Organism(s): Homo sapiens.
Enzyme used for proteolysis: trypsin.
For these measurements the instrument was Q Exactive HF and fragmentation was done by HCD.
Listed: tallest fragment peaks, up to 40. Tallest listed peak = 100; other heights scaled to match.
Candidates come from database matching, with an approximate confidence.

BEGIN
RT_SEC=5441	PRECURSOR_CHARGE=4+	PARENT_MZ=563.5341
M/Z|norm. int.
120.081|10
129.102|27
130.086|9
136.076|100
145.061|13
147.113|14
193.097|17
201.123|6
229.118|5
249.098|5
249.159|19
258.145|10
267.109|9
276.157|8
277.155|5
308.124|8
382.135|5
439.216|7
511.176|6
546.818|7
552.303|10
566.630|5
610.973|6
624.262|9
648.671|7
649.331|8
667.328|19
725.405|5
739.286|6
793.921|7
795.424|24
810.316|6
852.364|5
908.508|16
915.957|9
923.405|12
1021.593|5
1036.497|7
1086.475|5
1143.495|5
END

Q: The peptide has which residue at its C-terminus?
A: Residue: lysine (K).

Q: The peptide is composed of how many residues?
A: Residue count: 19.

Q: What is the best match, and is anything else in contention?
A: SGYIDEHELDALLKDLYEK [99%]

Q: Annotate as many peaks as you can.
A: imm Y at 136.076; y1-18 at 129.102; y6 at 795.424; int YI-28 at 249.159; y5 at 667.328; y7 at 908.508; y1 at 147.113; b2 at 145.061; y4 at 552.303; y2-18 at 258.145; y15(2+) at 915.957; int EH at 267.109; y1-17 at 130.086; b3 at 308.124; y2 at 276.157; y13(2+) at 793.921; y3 at 439.216; y9(2+) at 546.818; y16(3+) at 648.671; int ID-28 at 201.123; y15(3+) at 610.973; int DEHE at 511.176; int DEH at 382.135; int ID at 229.118; int EH-18 at 249.098; int YI at 277.155; y8 at 1021.593

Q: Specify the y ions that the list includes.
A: y1, y2, y3, y4, y5, y6, y7, y8, y9, y13, y15 and y16.

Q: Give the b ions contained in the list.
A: b2 and b3.